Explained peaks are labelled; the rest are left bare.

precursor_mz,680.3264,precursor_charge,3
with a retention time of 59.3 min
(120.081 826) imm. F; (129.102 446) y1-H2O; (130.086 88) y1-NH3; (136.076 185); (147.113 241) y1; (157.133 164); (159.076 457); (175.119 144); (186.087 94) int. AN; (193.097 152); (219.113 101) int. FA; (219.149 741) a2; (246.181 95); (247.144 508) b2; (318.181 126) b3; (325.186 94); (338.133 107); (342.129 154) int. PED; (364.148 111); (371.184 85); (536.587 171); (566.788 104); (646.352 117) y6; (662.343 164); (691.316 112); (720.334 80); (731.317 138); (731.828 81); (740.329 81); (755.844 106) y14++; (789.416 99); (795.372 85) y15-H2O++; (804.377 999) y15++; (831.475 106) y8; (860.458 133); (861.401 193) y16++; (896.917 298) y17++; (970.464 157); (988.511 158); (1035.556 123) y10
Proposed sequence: VFANPEDC(+57.02)AGFGKGENAKK
Probability: 99%
Modifications: carbamidomethylation on C8 | Chemical formula: C88H135N25O29S | Error: -0.2 ppm | Explained intensity: 64% | Protein match: Microsomal glutathione S-transferase 1 (Mgst1, Q91VS7) | Observed mass: 2037.957 Da | Stretches of unproven order: V1-F2, E6-A9, G10-F11, G12-K13, G14-K18

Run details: The sample under study is from Mus musculus. The protein sample was treated with trypsin for digestion.